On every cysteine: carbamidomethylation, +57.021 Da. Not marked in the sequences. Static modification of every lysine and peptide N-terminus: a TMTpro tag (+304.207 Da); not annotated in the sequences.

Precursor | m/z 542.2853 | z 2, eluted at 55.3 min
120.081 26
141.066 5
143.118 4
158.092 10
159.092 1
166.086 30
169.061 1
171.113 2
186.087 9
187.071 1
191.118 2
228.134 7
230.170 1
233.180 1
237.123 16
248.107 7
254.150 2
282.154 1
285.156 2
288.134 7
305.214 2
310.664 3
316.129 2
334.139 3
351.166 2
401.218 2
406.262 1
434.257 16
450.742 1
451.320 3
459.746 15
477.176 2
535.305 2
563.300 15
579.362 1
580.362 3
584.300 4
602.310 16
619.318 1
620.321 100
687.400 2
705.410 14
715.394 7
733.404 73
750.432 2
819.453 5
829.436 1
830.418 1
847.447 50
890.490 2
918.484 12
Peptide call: EEGLNAF
Confidence: almost certain
PTMs: only the fixed ones | Cleavages seen: 6 of 6 | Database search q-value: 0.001 | Source protein: Solute carrier family 25 member 3 (Slc25a3, Q8VEM8) | Position in protein: 205-211 | Species: Mus musculus | Neutral mass: 1082.556 Da | Peptide ends: one end was not made by the enzyme
Peak labels: 120.081 -> imm. F, 143.118 -> int GL-CO, 158.092 -> int NA-CO, 166.086 -> y1, 169.061 -> int EG-H2O, 171.113 -> int GL, 186.087 -> int NA, 187.071 -> int EG, 228.134 -> int LN, 237.123 -> y2, 285.156 -> int GLN, 305.214 -> cleaved tag, 334.139 -> y3-NH3, 351.166 -> y3, 406.262 -> a1, 434.257 -> b1, 535.305 -> a2, 563.300 -> b2, 602.310 -> b3-H2O, 620.321 -> b3, 705.410 -> a4, 715.394 -> b4-H2O, 733.404 -> b4, 819.453 -> a5, 829.436 -> b5-H2O, 830.418 -> b5-NH3, 847.447 -> b5, 890.490 -> a6, 918.484 -> b6

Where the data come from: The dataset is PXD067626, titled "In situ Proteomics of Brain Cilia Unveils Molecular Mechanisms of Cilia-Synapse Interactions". Species sampled: Mus musculus. Sample details: extract: streptavidin-enriched biotinylated proteins; fraction: fraction 2. The protease here was trypsin. Fragmentation: HCD.